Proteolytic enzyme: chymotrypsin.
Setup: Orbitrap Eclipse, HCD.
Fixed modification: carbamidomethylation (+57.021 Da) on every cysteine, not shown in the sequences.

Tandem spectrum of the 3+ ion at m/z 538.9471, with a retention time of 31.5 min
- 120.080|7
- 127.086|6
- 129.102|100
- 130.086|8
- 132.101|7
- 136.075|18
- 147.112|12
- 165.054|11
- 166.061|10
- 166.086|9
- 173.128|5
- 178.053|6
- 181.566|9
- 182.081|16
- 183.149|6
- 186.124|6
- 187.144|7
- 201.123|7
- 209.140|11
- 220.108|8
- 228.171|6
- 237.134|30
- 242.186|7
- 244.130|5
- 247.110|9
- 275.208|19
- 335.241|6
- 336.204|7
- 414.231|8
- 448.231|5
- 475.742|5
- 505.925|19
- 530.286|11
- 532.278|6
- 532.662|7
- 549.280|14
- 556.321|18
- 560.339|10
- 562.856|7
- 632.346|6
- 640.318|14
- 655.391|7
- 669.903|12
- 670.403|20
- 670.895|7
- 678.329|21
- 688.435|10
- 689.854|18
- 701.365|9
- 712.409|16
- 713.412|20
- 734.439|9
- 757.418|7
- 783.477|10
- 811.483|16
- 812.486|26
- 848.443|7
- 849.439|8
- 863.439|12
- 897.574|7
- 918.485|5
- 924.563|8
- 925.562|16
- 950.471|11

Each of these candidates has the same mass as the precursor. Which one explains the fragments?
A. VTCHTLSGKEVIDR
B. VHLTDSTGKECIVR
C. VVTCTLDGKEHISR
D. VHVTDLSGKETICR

D

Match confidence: very high
Fragment annotation: 448.231 y3 +ICR | 549.280 y4 +T | 678.329 y5 +E | 863.439 y7 +GK | 950.471 y8 +S | 475.742 y8^2 | 532.278 y9^2 +L | 640.318 y11^2 +TD | 689.854 y12^2 +V | 505.925 y13^3 +H | 237.134 b2 +VH | 336.204 b3 +V | 209.140 a2